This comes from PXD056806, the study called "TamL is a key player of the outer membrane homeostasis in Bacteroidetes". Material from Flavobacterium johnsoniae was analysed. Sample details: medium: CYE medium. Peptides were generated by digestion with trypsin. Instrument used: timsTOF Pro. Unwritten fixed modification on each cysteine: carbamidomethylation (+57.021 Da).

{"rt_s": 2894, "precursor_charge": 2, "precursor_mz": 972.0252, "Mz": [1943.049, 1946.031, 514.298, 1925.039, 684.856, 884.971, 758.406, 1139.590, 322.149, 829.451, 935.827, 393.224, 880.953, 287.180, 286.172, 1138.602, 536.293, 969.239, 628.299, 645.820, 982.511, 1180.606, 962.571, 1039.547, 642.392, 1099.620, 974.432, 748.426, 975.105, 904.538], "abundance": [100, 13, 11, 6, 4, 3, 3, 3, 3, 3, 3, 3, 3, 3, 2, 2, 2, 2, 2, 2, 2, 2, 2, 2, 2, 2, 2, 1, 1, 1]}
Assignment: TIAAAFGNVHGVYKPGNVK
Estimated probability: 0.90
Modifications: none
Chemical formula: C89H139N25O24
Calculated monoisotopic mass: 1942.0425 Da
Explained intensity: 68%
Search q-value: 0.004
Observed mass: 1942.036 Da
Identified fragments:
ion	m/z
b3	286.172
y5	514.298
y6	642.392
y14++	758.406
y16++	829.451
y8	904.538
b10	982.511
b11	1039.547
b12	1138.602
p	1943.049